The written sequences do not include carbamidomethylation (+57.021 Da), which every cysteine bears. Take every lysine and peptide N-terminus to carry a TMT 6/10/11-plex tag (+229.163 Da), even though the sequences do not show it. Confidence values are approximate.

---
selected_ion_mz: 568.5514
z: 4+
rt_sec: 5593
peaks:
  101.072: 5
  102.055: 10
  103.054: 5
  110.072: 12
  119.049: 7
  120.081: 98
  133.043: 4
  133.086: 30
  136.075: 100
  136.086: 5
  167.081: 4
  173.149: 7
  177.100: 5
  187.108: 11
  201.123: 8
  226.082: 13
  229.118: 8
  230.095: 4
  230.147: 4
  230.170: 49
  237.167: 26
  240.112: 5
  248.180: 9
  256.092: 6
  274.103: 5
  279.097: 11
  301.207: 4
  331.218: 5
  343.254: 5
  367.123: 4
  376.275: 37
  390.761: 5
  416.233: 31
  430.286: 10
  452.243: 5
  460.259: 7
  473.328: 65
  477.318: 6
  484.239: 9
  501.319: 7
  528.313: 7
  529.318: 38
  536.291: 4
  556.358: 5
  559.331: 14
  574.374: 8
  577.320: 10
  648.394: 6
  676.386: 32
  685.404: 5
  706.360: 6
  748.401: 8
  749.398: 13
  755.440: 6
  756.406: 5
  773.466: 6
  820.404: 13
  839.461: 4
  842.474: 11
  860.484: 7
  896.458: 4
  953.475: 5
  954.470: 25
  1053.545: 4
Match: ADLFYDVEASDLETPK (0.99)
Mods: only the fixed ones
Elemental formula: C97[13C]8H161N19[15N]2O34
Share of listed intensity explained: 65%
Bond coverage: 9 of 15
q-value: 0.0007
Neutral mass: 2270.176 Da
Order not shown by the fragments: Y5-D6, E8-E13
Assignments:
* 102.055 = imm E
* 120.081 = imm F
* 136.075 = imm Y
* 201.123 = internal DL-CO
* 229.118 = internal DL
* 230.170 = cleaved tag
* 237.167 = y(2)++
* 256.092 = internal ASD-H2O
* 274.103 = internal ASD
* 279.097 = internal YD
* 301.207 = b(1)+
* 376.275 = y(1)+
* 416.233 = b(2)+
* 473.328 = y(2)+
* 501.319 = a(3)+
* 529.318 = b(3)+
* 536.291 = y(8)-H2O++
* 574.374 = y(3)+
* 648.394 = a(4)+
* 676.386 = b(4)+
* 685.404 = y(4)-H2O+
* 954.470 = b(6)+
* 1053.545 = b(7)+

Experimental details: The sample under study is from Bos taurus. The study asks how the plasma proteome of dairy cows changes during the transition from late pregnancy to early lactation, and whether it differs between over-conditioned (high body condition score) and normal cows. Plasma from 5 cows per group at days -49, +7 and +21 relative to calving was measured by TMT 10plex quantitative proteomics, with a pooled internal standard in each plex. Sample conditions: strain: Holstein; material: blood plasma. The peptides come from proteins digested with trypsin. Instrument: Q Exactive Plus.